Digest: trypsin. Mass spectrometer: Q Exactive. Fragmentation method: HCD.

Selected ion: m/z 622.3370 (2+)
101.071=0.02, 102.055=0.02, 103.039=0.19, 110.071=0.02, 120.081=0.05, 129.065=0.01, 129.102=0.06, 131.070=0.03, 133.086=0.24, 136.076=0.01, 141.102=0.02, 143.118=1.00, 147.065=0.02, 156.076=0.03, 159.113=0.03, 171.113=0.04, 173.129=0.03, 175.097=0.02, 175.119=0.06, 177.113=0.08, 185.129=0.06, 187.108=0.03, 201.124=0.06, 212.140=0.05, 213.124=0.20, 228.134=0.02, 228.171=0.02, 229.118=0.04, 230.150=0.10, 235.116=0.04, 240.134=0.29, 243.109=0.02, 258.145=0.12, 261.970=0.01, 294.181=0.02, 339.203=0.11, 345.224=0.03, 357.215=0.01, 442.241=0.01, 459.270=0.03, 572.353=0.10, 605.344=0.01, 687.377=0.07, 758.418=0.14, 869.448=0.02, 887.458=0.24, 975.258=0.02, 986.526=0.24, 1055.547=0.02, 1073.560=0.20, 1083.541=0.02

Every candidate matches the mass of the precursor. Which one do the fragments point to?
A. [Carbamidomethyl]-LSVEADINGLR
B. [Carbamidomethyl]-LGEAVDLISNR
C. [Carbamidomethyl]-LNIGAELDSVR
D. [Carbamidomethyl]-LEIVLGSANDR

(A)
The counts of b and y ions that match are 12 for A, 4 for B, 3 for C and 3 for D.

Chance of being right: 0.85
Matched peaks: 175.119: y(1)+, 345.224: y(3)+, 459.270: y(4)+, 572.353: y(5)+, 687.377: y(6)+, 758.418: y(7)+, 887.458: y(8)+, 986.526: y(9)+, 1073.560: y(10)+, 171.113: b(1)+, 258.145: b(2)+, 357.215: b(3)+, 442.241: y(4)-NH3+, 869.448: y(8)-H2O+, 1055.547: y(10)-H2O+, 240.134: b(2)-H2O+, 339.203: b(3)-H2O+, 143.118: a(1)+, 230.150: a(2)+, 159.113: int. SV-CO, 187.108: int. SV, 201.124: int. VE-CO, 228.134: int. IN, 229.118: int. VE, 102.055: imm(E)